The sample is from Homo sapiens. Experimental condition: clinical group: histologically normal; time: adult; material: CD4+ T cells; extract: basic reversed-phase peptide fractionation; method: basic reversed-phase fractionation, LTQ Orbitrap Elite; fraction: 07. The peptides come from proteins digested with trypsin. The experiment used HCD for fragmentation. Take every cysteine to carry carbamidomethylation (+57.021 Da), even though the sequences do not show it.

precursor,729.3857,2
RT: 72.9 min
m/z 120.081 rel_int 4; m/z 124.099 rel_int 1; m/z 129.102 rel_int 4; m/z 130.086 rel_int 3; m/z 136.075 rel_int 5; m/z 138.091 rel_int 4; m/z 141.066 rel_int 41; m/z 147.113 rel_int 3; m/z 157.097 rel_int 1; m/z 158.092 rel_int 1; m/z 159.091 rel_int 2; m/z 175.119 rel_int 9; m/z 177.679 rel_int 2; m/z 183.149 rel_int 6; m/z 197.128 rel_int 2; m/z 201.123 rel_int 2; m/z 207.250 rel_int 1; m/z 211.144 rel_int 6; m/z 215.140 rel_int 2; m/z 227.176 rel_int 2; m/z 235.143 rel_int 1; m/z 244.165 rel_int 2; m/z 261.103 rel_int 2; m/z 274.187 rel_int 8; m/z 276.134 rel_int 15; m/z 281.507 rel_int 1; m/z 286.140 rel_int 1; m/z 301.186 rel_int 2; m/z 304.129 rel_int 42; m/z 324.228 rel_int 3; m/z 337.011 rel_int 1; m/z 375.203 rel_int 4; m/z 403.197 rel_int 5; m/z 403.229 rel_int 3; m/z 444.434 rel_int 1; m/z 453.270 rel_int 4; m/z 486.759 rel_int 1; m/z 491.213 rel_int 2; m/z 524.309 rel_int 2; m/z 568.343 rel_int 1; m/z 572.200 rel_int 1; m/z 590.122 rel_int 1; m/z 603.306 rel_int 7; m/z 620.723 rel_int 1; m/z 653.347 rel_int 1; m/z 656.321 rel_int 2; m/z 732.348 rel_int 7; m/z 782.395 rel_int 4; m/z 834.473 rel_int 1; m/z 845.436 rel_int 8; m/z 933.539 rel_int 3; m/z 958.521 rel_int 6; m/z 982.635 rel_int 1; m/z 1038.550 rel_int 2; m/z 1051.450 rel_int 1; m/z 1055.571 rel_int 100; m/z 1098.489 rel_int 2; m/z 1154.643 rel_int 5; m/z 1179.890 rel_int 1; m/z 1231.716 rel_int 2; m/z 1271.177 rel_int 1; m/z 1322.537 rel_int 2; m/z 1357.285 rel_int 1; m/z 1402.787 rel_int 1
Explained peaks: 136.075 immonium Y, 141.066 b1, 158.092 y1-NH3, 175.119 y1, 183.149 internal-PL-CO, 197.128 internal-VP, 211.144 internal-PL, 227.176 internal-LL, 274.187 y2, 276.134 a2, 304.129 b2, 324.228 internal-PLL, 375.203 a3, 403.197 b3, 403.229 y3, 453.270 internal-PLLE, 524.309 internal-PLLEA, 603.306 y5, 653.347 internal-PLLEAE, 732.348 y6, 845.436 y7, 958.521 y8, 1038.550 y9-NH3, 1055.571 y9, 1154.643 y10
Likeliest peptide: [Carbamyl]-PYVPLLEAEEVR 0.99
Mods: carbamylation on the N-terminus
Calculated monoisotopic mass: 1456.7562 Da
Error: +0.4 ppm
Intensity explained: 80%
Cleavages seen: 10 of 11
Residues whose order the peaks leave open: A8-E9